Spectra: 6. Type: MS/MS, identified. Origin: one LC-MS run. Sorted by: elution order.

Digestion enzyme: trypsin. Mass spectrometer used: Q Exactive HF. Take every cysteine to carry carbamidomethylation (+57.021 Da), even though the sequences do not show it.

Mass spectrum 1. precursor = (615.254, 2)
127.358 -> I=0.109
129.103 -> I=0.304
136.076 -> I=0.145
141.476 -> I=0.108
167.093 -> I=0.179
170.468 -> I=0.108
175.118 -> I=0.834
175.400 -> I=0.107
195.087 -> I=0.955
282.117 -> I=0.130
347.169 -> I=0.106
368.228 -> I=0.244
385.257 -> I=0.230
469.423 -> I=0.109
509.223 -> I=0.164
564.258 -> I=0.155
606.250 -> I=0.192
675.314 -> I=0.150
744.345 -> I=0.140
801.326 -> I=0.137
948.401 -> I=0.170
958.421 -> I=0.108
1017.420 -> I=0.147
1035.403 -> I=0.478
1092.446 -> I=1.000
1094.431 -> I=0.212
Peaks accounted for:
136.076  Y immonium
167.093  a2
175.118  y1
195.087  b2
282.117  b3
606.250  parent-H2O++
801.326  y6
948.401  y7
1017.420  y8-H2O
1035.403  y8
1092.446  y9
Possible sequences: {"HGSFYTCSDR": "almost certain"}
Chemical formula: C51H72N16O18S; Share of listed intensity explained: 65%; Backbone bonds with an ion: 5 of 9; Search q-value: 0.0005

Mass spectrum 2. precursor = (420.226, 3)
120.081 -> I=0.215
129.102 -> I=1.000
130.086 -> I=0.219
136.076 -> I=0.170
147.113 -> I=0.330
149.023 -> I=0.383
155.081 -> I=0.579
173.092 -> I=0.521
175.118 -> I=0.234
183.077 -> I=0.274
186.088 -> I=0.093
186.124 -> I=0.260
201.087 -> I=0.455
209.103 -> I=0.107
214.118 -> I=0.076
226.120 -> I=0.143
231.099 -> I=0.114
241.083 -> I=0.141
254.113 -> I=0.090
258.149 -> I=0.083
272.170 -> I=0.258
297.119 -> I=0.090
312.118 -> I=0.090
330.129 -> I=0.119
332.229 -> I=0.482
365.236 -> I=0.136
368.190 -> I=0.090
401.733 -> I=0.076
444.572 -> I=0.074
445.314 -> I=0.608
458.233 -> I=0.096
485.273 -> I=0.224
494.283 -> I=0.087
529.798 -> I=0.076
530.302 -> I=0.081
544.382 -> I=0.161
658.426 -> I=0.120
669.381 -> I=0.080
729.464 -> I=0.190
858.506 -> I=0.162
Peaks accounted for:
129.102  y1-H2O
130.086  y1-NH3
147.113  y1
173.092  a2
183.077  b2-H2O
186.088  internal-AN
186.124  internal-GK
201.087  b2
214.118  internal-NV
254.113  b3-H2O
312.118  internal-AEE-H2O
330.129  internal-AEE
332.229  y3
365.236  y7++
445.314  y4
485.273  y9-H2O++
494.283  y9++
529.798  y10++
530.302  y10++ 13C
544.382  y5
658.426  y6
729.464  y7
858.506  y8
Possible sequences: {"EAAEEANVIGKK": "almost certain"}
Chemical formula: C53H91N15O20; Share of listed intensity explained: 67%; Backbone bonds with an ion: 9 of 11; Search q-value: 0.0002

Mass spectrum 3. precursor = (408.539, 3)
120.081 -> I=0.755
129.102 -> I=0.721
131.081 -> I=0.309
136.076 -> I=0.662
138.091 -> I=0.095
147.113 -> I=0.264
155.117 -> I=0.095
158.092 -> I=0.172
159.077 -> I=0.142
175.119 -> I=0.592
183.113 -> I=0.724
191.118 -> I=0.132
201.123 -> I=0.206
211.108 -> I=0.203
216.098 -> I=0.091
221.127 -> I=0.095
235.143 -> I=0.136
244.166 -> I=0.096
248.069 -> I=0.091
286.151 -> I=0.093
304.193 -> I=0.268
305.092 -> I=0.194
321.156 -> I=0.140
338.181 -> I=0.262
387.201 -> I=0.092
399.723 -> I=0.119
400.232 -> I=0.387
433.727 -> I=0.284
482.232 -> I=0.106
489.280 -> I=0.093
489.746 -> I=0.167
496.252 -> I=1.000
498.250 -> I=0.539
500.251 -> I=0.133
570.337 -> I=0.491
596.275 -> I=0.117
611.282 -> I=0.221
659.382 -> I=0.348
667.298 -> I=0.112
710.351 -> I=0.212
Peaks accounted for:
131.081  internal-SA-CO
136.076  Y immonium
158.092  y1-NH3
159.077  internal-SA
175.119  y1
201.123  a2
211.108  b2-H2O
286.151  internal-ER
321.156  y2-NH3
338.181  y2
433.727  y7++
496.252  y4
498.250  y8++
611.282  y5
710.351  y6
Possible sequences: {"EVERVDSAYR": "almost certain"}
Chemical formula: C51H82N16O19; Share of listed intensity explained: 46%; Backbone bonds with an ion: 7 of 9; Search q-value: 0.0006

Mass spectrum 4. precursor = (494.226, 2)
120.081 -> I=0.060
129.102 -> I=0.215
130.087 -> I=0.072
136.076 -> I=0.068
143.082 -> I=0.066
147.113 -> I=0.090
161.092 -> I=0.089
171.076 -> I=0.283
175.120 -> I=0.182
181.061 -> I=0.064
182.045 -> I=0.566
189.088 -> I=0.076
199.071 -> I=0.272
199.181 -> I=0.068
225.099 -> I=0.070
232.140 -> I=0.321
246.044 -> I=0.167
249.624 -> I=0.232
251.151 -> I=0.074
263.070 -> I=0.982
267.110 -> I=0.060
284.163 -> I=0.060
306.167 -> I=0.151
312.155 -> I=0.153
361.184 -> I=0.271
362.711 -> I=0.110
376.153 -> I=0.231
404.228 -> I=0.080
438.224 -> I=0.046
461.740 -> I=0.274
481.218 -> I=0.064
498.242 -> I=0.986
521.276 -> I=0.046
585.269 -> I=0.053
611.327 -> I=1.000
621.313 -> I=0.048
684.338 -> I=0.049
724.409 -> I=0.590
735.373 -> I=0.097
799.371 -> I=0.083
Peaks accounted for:
120.081  F immonium
129.102  y1-H2O
130.087  y1-NH3
147.113  y1
161.092  a2
171.076  b2-H2O
189.088  b2
521.276  y5-CH4SO
585.269  y5
684.338  y6
799.371  y7
Possible sequences: {"STDVM[Oxidation]FSGK": "highly likely"}
Chemical formula: C41H66N10O16S; Share of listed intensity explained: 13%; Backbone bonds with an ion: 4 of 8; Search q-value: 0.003

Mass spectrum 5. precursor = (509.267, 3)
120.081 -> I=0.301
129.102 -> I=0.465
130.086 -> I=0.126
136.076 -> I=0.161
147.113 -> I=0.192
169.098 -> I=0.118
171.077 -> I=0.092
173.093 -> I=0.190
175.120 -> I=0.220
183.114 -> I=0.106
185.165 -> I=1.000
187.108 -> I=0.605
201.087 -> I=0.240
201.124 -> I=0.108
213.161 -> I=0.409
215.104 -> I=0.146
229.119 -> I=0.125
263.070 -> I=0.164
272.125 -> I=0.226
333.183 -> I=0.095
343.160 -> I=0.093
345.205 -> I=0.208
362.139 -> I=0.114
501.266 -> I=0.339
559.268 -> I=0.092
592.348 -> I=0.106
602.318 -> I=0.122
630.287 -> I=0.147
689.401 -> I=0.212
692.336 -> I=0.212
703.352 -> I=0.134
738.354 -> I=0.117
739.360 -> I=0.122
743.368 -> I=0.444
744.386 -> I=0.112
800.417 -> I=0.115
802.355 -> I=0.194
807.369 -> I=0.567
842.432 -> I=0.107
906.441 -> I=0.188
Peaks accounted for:
129.102  y1-H2O
130.086  y1-NH3
147.113  y1
185.165  a2
213.161  b2
272.125  internal-AEA
333.183  y3
343.160  internal-AEAA
501.266  y5
602.318  y6
703.352  y7
800.417  y8
Possible sequences: {"VIAEAANGPTTPAADK": "highly likely"}
Chemical formula: C65H108N18O24; Share of listed intensity explained: 38%; Backbone bonds with an ion: 7 of 15; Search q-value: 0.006

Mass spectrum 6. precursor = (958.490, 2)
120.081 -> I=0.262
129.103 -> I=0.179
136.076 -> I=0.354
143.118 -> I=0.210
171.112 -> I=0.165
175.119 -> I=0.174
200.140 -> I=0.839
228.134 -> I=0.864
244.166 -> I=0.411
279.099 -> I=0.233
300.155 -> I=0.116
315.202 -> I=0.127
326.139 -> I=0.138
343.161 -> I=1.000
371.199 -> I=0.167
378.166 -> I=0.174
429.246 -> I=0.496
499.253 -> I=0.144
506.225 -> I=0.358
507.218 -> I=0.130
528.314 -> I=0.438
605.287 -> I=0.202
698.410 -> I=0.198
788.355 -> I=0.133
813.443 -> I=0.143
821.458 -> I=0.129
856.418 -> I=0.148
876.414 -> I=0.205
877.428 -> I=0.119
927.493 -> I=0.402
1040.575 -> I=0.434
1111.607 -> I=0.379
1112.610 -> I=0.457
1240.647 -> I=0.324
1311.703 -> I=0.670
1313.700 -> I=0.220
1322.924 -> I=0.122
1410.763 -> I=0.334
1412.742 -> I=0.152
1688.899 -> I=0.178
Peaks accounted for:
129.103  y1-H2O
136.076  Y immonium
143.118  internal-VA-CO
171.112  internal-VA
200.140  a2
228.134  b2
244.166  y2
279.099  internal-DY
300.155  internal-VAE
326.139  b3-NH3
343.161  b3
378.166  internal-DYV
506.225  b4
528.314  y5
605.287  b5
698.410  y7
788.355  b7-NH3
813.443  y8
876.414  b8
927.493  y9
1040.575  y10
1111.607  y11
1112.610  y11 13C
1240.647  y12
1311.703  y13
1410.763  y14
Possible sequences: {"NIDYVAEAINDAVLNGPK": "almost certain"}
Chemical formula: C84H134N22O29; Share of listed intensity explained: 78%; Backbone bonds with an ion: 12 of 17; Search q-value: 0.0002